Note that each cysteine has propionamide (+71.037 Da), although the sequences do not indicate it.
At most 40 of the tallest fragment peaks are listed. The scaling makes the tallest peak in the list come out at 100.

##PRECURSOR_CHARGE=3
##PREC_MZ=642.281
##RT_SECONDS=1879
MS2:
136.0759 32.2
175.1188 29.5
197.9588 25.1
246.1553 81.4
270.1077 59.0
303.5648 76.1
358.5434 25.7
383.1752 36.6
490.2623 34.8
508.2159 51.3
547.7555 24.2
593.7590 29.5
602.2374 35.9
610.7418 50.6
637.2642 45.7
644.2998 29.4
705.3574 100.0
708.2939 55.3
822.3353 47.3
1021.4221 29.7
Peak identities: y1 = 175.1188 | y2 = 246.1553 | y4 = 508.2159 | y5 = 637.2642 | y6 = 708.2939 | y7 = 822.3353 | y11++ = 610.7418 | b6 = 705.3574 | y6-CH4SO = 644.2998 | y11-NH3++ = 602.2374 | internal PGD = 270.1077 | internal KFDV = 490.2623
Top hit: TNKFDVPGDENAEM(+15.99)DAR
Match probability: 90%
Mods: oxidation on M14 | Formula: C78H121N23O32S | Explained intensity: 69% | Backbone bonds with an ion: 7 of 16

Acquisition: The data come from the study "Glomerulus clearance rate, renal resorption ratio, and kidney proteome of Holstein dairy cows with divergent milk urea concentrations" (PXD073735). Sample from Bos taurus. Sample details: strain: German Holstein; material: kidney cortex and medulla; medium: total mixed ration, 15% crude protein. Proteins were proteolysed with trypsin. The instrument was Q Exactive HF.